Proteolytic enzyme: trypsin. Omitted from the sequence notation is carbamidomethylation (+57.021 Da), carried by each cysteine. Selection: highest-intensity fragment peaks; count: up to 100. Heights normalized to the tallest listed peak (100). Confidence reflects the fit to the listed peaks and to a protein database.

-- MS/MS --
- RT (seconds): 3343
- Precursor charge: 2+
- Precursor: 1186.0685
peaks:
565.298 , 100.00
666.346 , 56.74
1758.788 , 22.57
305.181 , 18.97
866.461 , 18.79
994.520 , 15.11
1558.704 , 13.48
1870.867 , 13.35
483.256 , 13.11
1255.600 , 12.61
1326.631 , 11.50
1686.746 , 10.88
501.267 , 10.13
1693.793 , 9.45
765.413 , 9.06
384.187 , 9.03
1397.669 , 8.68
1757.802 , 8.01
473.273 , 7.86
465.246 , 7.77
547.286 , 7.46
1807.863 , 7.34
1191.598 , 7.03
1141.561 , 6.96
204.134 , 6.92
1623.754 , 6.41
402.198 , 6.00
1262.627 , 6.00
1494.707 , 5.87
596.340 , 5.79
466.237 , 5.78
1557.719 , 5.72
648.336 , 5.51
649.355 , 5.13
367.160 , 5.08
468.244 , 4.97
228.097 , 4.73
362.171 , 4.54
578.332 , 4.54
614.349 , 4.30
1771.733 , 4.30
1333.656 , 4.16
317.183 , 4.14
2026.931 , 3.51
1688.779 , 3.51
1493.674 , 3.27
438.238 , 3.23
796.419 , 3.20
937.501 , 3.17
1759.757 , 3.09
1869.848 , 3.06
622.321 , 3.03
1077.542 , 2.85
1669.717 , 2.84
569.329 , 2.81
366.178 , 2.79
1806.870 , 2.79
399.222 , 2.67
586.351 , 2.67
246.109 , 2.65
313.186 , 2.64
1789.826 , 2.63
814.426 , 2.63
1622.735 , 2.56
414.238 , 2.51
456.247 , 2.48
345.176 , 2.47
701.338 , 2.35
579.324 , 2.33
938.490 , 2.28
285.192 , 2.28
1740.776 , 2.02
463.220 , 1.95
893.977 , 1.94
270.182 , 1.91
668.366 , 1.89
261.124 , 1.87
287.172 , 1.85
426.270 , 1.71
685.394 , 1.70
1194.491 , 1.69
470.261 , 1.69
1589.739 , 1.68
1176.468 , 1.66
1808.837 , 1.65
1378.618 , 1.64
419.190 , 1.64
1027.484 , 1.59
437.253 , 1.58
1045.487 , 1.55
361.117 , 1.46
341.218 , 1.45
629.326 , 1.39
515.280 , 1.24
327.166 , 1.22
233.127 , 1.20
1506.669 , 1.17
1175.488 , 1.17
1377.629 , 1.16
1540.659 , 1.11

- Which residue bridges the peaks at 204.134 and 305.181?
  The spacing comes out at 101.047. That corresponds to threonine (T), residue mass 101.048.

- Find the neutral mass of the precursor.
  The m/z less the proton mass (1.00728), all multiplied by 2, is 2370.122 Da.

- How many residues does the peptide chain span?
  24 amino acid residues.

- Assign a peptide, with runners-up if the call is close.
  STGVGVIAECAANM(ox)GATVTPYTGK [almost certain, 99%]

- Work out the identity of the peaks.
  y2: 204.13
y3: 305.18
y4: 468.24
y5: 565.30
y6: 666.35
y7: 765.41
y8: 866.46
y9: 937.50
y10: 994.52
y11: 1141.56
y12: 1255.60
y13: 1326.63
y14: 1397.67
y15: 1557.72
y16: 1686.75
y17: 1757.80
y18: 1870.87
b3: 246.11
b4: 345.18
b5: 402.20
b6: 501.27
b7: 614.35
b8: 685.39
b9: 814.43
b11: 1045.49
b14: 1377.63
y3-18: 287.17
y5-18: 547.29
y6-18: 648.34
y12-64: 1191.60
y15-17: 1540.66
y16-17: 1669.72
y17-64: 1693.79
y17-17: 1740.78
y18-64: 1806.87
b3-18: 228.10
b4-18: 327.17
b5-18: 384.19
b6-18: 483.26
b7-18: 596.34
b9-18: 796.42
b11-18: 1027.48
b18-17: 1688.78
b19-17: 1789.83
a4: 317.18
a6: 473.27
a7: 586.35
internal-PY-28: 233.13
internal-PY: 261.12
internal-GVI: 270.18
internal-GVGV: 313.19
internal-GVIA: 341.22
internal-AEC: 361.12
internal-TPY: 362.17
internal-TVTP: 399.22
internal-PYTG: 419.19
internal-TPYT: 463.22

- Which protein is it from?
  Importin N-terminal domain-containing protein (SMACR_03371, A0A8S8ZXC8), residues 895 to 918 (other genes whose proteins hold it: 1).

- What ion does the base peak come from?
  The ion y5 gives the peak at m/z 565.298; it corresponds to the last 5 residues (PYTGK), charge 1+.

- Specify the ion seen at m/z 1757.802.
  m/z 1757.802 corresponds to y17, i.e. the last 17 residues (AECAANMGATVTPYTGK), charge 1+.